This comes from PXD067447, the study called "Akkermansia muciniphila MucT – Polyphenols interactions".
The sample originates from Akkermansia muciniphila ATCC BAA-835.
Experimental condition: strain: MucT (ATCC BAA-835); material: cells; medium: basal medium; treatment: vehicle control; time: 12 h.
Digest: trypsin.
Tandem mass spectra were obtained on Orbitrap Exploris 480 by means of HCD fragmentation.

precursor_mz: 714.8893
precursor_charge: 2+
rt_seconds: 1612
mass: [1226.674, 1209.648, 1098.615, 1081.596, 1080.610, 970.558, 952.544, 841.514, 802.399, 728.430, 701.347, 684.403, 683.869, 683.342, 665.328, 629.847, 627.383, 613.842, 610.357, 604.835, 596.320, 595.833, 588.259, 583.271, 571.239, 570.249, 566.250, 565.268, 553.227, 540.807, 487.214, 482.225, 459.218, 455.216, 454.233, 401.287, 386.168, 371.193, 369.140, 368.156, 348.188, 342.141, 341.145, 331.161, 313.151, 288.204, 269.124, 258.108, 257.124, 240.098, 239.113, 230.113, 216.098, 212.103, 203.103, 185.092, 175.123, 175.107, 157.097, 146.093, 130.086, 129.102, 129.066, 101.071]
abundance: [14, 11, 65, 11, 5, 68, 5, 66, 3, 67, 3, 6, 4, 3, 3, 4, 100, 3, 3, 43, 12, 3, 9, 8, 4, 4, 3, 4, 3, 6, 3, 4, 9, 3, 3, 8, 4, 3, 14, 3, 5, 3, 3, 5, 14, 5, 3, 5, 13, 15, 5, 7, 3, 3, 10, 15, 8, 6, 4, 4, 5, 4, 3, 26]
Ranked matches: {"TTQQELTPELIR": "99%"}
Modified residues: none; Elemental formula: C61H105N17O22; Mass error: +1.4 ppm; Intensity explained: 84%; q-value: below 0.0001; Protein: Iron-sulfur cluster carrier protein (Amuc_2037, B2UP76); Position in protein: 2-13; Organism: Akkermansia muciniphila; Neutral mass: 1427.764 Da; Order taken from the database: P8-E9, I11-R12
Assigned peaks: 627.383 is y5, 970.558 is y8, 728.430 is y6, 841.514 is y7, 1098.615 is y9, 604.835 is y10-H2O(2+), 101.071 is imm. Q, 185.092 is b2-H2O, 240.098 is QE-H2O internal, 1226.674 is y10, 313.151 is b3-H2O, 257.124 is QQ internal, 1081.596 is y9-NH3, 1209.648 is y10-NH3, 203.103 is b2, 588.259 is b5, 459.218 is b4, 401.287 is y3, 230.113 is TQ internal, 540.807 is y9-H2O(2+), 175.107 is a2, 952.544 is y8-H2O, 258.108 is QE internal, 331.161 is b3, 288.204 is y2, 1080.610 is y9-H2O, 386.168 is QQE internal, 570.249 is b5-H2O, 571.239 is b5-NH3, 212.103 is TQ-H2O internal, 613.842 is y10(2+), 368.156 is QQE-H2O internal, 610.357 is y5-NH3, 683.342 is b6-H2O, 802.399 is b7, 701.347 is b6, 371.193 is QEL internal, 487.214 is TQQE internal